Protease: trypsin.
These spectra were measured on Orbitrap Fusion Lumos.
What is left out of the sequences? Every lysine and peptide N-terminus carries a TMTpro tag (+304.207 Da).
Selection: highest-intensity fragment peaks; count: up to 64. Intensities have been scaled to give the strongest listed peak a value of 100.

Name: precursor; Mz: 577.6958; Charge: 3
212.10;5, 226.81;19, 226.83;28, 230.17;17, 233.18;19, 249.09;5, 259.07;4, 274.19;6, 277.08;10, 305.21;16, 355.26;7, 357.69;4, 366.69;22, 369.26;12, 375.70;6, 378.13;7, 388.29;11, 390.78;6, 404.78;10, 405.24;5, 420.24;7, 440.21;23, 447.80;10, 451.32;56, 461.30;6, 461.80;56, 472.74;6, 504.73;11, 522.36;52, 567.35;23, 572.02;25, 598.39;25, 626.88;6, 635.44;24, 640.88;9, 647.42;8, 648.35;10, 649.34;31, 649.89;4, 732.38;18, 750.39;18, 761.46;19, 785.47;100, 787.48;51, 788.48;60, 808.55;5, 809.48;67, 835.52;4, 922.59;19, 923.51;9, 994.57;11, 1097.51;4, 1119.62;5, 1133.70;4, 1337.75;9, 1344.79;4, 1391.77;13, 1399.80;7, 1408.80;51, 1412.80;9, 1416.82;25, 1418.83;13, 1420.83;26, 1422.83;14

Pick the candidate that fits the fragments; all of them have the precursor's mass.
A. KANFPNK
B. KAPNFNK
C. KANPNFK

The answer is KANPNFK, option C.

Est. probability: 95%
Annotation: whole tag (305.21), b1 2+ (369.26), b2 2+ (404.78), y4 2+ (405.24), y1 (451.32), b3 2+ (461.80), b5 2+ (567.35), parent-NH3 3+ (572.02), y2 (598.39), b6 2+ (640.88), b2 (808.55), y4 (809.48), b3 (922.59), y6 (994.57), b5 (1133.70)